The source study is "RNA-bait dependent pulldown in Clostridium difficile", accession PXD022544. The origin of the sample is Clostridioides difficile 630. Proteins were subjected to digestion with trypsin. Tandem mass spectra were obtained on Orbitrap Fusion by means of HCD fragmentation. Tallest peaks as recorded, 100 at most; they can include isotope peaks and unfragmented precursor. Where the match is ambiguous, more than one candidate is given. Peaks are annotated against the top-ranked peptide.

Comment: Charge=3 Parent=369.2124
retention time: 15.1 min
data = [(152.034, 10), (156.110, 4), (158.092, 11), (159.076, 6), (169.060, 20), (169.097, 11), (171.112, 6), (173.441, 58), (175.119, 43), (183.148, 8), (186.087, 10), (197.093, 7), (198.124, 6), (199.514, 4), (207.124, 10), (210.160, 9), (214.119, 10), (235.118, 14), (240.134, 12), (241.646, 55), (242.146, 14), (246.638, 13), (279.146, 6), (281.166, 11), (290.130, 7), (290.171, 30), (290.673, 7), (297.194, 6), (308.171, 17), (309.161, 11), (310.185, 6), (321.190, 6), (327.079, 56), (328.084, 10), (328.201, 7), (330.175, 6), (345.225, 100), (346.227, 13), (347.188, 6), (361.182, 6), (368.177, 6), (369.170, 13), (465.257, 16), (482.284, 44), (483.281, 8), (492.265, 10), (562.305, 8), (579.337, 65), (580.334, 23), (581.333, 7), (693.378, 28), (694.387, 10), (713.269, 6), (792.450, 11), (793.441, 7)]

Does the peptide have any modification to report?
No modification to report.

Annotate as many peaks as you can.
158.09 -> a2 | 169.06 -> b2-17 | 171.11 -> internal-GL | 175.12 -> y1 | 186.09 -> b2 | 198.12 -> b4-18(2+) | 207.12 -> internal-PH-28 | 214.12 -> internal-VN | 235.12 -> internal-PH | 241.65 -> y4(2+) | 242.15 -> y4(2+)+i | 290.17 -> y5(2+) | 290.67 -> y5(2+)+i | 308.17 -> internal-HGL | 328.20 -> y3-17 | 345.23 -> y3 | 346.23 -> y3+i | 465.26 -> y4-17 | 482.28 -> y4 | 562.31 -> y5-17 | 579.34 -> y5 | 580.33 -> y5+i | 581.33 -> y5+2i | 693.38 -> y6 | 694.39 -> y6+i | 792.45 -> y7

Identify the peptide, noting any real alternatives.
GQKVNPHGLR
Conf.: almost certain
Runners-up: none found